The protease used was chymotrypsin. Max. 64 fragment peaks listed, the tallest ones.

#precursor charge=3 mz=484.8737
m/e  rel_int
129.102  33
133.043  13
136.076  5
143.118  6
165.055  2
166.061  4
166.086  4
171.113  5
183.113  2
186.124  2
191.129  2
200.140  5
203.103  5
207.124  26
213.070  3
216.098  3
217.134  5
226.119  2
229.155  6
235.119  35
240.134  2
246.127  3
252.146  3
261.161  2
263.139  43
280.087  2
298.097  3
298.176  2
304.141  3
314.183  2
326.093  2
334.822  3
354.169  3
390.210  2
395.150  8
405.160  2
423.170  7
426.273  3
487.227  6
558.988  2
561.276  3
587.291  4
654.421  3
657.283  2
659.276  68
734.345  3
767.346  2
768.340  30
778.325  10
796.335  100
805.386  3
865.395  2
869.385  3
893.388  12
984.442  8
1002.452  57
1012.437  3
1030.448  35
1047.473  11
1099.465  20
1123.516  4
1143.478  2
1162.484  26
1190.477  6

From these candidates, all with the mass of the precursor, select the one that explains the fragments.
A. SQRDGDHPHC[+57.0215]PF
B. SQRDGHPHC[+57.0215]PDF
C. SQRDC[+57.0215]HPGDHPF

Option A, SQRDGDHPHC[+57.0215]PF.

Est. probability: 99%
Interpreted peaks: 166.09 -> y(1), 263.14 -> y(2), 423.17 -> y(3), 657.28 -> y(5), 216.10 -> b(2), 487.23 -> b(4), 659.28 -> b(6), 796.34 -> b(7), 893.39 -> b(8), 1030.45 -> b(9), 1190.48 -> b(10), 405.16 -> y(3)-H2O, 778.33 -> b(7)-H2O, 1012.44 -> b(9)-H2O, 768.34 -> a(7), 865.40 -> a(8), 1002.45 -> a(9), 1162.48 -> a(10), 207.12 -> int HP-CO, 235.12 -> int HP, 298.10 -> int HC[+57.0215], 395.15 -> int PHC[+57.0215], 133.04 -> immonium C(cam)